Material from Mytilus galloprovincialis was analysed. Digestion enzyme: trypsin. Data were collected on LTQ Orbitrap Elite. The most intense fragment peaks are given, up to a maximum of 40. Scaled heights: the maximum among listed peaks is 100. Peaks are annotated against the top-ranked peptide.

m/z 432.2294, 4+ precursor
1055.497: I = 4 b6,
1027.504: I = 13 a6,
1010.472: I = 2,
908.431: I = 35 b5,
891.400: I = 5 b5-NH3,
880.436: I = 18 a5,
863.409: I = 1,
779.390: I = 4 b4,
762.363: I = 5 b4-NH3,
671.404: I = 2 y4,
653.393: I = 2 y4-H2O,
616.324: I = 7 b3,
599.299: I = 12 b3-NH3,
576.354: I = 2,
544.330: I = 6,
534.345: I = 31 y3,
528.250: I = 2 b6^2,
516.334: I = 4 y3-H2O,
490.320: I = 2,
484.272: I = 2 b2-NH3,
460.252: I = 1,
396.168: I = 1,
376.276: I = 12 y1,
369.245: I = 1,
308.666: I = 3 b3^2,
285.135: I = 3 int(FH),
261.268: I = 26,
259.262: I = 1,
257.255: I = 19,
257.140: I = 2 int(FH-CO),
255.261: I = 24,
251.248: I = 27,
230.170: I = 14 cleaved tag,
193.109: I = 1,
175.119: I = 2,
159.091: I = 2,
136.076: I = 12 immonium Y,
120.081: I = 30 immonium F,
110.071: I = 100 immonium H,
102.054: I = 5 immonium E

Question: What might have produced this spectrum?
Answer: (+229.16)-RDDYEFHTGK(+229.16) (prob. 0.99)

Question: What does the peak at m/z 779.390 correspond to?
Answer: m/z 779.390 = b4; the first 4 residues (RDDY), charge 1+.

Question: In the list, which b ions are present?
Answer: b3, b4, b5 and b6.

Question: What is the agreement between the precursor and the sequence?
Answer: Calculation gives m/z 432.2295, hence an error of -0.2 ppm.